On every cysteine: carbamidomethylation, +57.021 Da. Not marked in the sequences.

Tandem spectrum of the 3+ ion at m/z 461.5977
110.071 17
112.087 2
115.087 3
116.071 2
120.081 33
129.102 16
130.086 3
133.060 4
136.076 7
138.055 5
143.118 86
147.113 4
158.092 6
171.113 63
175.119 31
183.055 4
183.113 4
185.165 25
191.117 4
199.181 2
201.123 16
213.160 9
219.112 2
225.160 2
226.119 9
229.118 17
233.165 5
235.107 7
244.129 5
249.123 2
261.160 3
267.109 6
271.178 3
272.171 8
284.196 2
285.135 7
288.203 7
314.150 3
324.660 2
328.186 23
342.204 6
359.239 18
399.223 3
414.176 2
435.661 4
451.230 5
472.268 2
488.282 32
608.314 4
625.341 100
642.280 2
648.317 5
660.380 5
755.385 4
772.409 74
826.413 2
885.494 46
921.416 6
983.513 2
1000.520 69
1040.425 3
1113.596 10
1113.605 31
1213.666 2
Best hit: VAVLDLFHEALR
Certainty: 99%
Modifications: none
Formula: C64H103N17O17
Monoisotopic mass: 1381.7718 Da
Matched intensity: 84%
Bonds covered: 10 of 11
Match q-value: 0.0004
Taxon: Spodoptera frugiperda
Measured neutral mass: 1381.771 Da
Stretches of unproven order: V1-A2
Interpreted peaks: y(1) 175.119 | y(2) 288.203 | y(3) 359.239 | y(4) 488.282 | y(5) 625.341 | y(6) 772.409 | y(7) 885.494 | y(8) 1000.520 | y(9) 1113.605 | b(2) 171.113 | y(1)-NH3 158.092 | y(2)-NH3 271.178 | y(5)-NH3 608.314 | y(6)-NH3 755.385 | a(2) 143.118 | internal-VL-CO 185.165 | internal-LD-CO 201.123 | internal-VL 213.160 | internal-LD 229.118 | internal-LF-CO 233.165 | internal-LF 261.160 | internal-HE 267.109 | internal-AVL 284.196 | internal-FH 285.135 | internal-VLD 328.186 | internal-LDL 342.204 | internal-AVLD 399.223 | internal-FHE 414.176 | internal-HEAL 451.230 | imm(H) 110.071 | imm(R-NH3) 112.087 | imm(F) 120.081

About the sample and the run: Species listed for the study: Spodoptera frugiperda and Trichoplusia ni. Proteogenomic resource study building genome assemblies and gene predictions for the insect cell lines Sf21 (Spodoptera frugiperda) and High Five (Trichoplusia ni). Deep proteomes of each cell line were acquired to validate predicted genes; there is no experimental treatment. The sample: strain: Sf21; material: cells; extract: tryptic peptides, high pH reversed-phase prefractionated; method: MaxQuant Andromeda peak list, HCD FTMS. The digest was prepared with trypsin. Note that fragments of known charge are reported as if singly charged.